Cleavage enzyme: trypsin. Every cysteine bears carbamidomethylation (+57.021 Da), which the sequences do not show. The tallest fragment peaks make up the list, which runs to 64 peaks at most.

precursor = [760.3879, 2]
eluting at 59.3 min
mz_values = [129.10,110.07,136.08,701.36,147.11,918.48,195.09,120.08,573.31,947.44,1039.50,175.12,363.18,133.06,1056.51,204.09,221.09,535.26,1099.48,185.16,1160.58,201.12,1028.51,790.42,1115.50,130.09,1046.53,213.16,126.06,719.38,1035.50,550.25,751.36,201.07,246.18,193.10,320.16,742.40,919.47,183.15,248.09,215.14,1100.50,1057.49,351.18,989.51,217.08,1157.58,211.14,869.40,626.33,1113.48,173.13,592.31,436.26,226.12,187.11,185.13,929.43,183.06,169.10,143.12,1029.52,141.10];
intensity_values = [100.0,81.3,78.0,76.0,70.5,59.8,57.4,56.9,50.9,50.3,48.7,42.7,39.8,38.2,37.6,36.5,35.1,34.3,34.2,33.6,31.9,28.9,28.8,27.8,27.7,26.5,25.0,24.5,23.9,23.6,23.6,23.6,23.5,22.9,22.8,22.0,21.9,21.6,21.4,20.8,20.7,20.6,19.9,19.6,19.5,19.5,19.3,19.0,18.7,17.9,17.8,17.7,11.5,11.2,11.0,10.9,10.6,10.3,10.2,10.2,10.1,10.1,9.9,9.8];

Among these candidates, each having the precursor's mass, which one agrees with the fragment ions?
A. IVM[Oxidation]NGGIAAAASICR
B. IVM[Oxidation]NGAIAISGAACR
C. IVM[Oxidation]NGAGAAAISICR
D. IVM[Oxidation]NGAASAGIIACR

Candidate C. The number of matched b and y ions is 7 for A, 6 for B, 9 for C and 6 for D.

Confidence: very high
Identified fragments: y1 = 175.12, a2 = 185.16, b2 = 213.16, y4 = 535.26, y6 = 719.38, y7 = 790.42, y9 = 918.48, y10 = 989.51, y11 = 1046.53, y12 = 1160.58